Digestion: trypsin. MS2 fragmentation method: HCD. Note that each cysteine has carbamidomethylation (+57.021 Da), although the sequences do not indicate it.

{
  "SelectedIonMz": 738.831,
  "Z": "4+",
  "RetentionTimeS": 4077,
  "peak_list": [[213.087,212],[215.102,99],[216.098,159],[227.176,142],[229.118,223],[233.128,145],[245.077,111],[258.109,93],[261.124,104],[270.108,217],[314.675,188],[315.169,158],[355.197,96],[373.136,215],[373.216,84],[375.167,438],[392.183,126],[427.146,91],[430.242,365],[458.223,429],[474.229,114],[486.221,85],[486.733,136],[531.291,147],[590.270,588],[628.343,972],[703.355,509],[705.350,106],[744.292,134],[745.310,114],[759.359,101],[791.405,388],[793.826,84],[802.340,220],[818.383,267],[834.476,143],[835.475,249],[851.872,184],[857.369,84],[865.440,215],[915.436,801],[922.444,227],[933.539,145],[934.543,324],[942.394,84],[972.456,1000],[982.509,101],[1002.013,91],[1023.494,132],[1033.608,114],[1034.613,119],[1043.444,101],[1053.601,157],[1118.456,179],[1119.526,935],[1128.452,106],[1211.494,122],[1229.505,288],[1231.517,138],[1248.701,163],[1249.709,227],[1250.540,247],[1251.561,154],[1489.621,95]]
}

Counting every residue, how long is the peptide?
27 residues in total.

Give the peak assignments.
373.216 → y3 +PTR
430.242 → y4 +G
590.270 → y5 +C
703.355 → y6 +I
818.383 → y7 +D
915.436 → y8 +P
458.223 → y8 2+
972.456 → y9 +G
486.733 → y9 2+
1119.526 → y10 +F
258.109 → b3 +ADA
373.136 → b4 +D
486.221 → b5 +L
942.394 → b9
1128.452 → b11 +GE
1229.505 → b12 +T
1489.621 → b14 +PY
745.310 → b14 2+
802.340 → b15 2+ +N
851.872 → b16 2+ +V
1211.494 → b12-H2O
793.826 → b15-NH3 2+
213.087 → int. PD
233.128 → int. PY-CO
261.124 → int. PY
270.108 → int. GPD
375.167 → int. PYN

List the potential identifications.
#1 ADADLGDFHGETPYNVMFGPDICGPTR	99%
Probable co-eluting peptide: DLYANTVLSGGTTMYPGIADR (3+), giving b2 229.118, b3 392.183, y5 531.291, y6 628.343, y7 791.405, y8 922.444, y9 1023.494